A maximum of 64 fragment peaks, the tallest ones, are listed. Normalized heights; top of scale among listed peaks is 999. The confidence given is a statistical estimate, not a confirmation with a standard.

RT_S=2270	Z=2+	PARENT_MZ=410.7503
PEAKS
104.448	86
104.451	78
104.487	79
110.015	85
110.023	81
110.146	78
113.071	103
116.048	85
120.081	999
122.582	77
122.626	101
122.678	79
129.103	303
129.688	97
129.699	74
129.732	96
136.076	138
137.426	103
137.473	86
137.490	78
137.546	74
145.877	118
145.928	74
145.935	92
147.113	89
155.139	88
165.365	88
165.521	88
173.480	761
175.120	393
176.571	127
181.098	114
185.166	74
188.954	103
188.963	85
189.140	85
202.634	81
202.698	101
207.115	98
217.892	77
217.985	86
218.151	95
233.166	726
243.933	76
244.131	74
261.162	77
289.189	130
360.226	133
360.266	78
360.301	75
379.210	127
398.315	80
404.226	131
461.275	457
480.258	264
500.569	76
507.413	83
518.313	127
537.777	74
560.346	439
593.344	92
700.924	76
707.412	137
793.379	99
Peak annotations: 147.113 y1; 218.151 y2; 289.189 y3; 560.346 y6; 707.412 y7; 261.162 b2; 360.226 b3; 461.275 b4; 129.103 y1-18; 233.166 a2; 244.131 internal-TAA; 120.081 imm F
Putative IDs:
1. LFVTAAAK - high
Molecular formula: C39H65N9O10 | Precursor mass error: +0.7 ppm | Intensity explained: 38% | Bond coverage: 7 of 7 | Protein: Cation/acetate symporter ActP (DVU_0446, Q72EX2) | Location: 217-224 | Taxon: Nitratidesulfovibrio vulgaris

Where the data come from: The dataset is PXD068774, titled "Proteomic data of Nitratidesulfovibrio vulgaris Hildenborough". This sample is of Nitratidesulfovibrio vulgaris str. Hildenborough origin. Sample details: strain: Hildenborough DSM 644; material: whole cell pellet; treatment: no sulfamethoxazole; dose: 0 µM; medium: hydrogen, acetate, sulfate; time: day 31, late stationary phase; extract: tryptic digest of crude extract. The protein sample was treated with trypsin for digestion. The mass spectrometer used was Orbitrap Fusion, with HCD as the fragmentation method.